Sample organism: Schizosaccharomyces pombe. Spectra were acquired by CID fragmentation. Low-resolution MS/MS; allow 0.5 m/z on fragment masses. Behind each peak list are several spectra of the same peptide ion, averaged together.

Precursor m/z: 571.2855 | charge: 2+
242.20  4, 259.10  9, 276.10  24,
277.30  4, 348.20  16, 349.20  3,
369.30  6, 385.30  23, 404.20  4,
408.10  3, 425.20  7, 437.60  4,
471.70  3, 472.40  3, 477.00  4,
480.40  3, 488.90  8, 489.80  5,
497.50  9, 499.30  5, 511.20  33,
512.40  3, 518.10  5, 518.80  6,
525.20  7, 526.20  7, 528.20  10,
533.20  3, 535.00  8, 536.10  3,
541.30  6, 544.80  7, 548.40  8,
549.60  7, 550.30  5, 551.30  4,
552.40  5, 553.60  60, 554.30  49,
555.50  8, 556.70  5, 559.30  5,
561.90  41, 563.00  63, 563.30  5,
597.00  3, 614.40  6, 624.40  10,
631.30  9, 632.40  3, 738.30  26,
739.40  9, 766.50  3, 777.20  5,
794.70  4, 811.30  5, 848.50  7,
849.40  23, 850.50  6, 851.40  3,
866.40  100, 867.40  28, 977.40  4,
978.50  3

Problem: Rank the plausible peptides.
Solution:
#1 FQQNLYGGSK (very high, 99%)

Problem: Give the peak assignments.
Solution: 259.10 is b(2)-17; 276.10 is b(2); 348.20 is y(4); 404.20 is b(3); 488.90 is y(9)-18(2+); 511.20 is y(5); 561.90 is precursor-18(2+); 624.40 is y(6); 631.30 is b(5); 632.40 is b(5)+i; 738.30 is y(7); 739.40 is y(7)+i; 849.40 is y(8)-17; 850.50 is y(8)-17+i; 851.40 is b(7); 866.40 is y(8); 867.40 is y(8)+i